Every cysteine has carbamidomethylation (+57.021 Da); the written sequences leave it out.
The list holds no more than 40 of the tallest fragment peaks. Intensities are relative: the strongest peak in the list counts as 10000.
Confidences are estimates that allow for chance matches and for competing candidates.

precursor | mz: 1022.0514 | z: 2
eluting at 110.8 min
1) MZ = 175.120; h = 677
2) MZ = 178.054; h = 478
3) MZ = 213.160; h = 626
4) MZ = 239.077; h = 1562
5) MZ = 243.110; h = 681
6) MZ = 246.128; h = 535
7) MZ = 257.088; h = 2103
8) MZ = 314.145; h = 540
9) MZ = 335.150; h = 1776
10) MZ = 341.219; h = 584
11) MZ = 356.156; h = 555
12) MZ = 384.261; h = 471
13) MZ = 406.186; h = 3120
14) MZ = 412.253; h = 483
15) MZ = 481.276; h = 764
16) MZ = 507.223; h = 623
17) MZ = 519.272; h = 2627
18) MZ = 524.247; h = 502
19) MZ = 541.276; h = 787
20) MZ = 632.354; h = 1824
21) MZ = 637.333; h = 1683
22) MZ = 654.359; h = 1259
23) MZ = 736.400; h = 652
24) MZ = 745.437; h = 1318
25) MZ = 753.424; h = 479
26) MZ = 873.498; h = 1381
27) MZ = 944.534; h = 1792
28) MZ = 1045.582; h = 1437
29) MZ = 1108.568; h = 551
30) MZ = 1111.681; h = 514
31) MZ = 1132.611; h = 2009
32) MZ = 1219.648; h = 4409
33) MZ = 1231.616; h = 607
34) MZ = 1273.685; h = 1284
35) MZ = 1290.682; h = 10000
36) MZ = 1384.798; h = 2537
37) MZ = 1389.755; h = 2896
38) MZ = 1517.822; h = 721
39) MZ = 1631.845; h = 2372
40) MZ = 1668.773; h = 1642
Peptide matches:
#1 LVAGANQVASSTAQLLLACR (prob. 0.99)
Modified residues: only the fixed ones
Elemental formula: C86H151N27O28S
Precursor error: -2.9 ppm
Cleavages seen: 17 of 19
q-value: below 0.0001
Protein: Talin (NEMVEDRAFT_v1g159935, A7RL15)
Protein positions: 2443-2462
Taxon: Nematostella vectensis
Precursor neutral mass: 2042.088 Da
Annotated peaks:
ion	m/z
y1	175.120
b2	213.160
internal-NQ	243.110
internal-ANQ	314.145
y2	335.150
b4	341.219
a5	384.261
y3	406.186
b5	412.253
y4	519.272
y5	632.354
b7-NH3	637.333
b7	654.359
b8-NH3	736.400
y6	745.437
b8	753.424
y7	873.498
y8	944.534
y9	1045.582
y10	1132.611
y11	1219.648
y12	1290.682
y13	1389.755
y14	1517.822
y15	1631.845

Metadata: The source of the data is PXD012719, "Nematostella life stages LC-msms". Organism(s): Nematostella vectensis. The peptides result from digestion with trypsin. Which instrument and fragmentation? Q Exactive and HCD.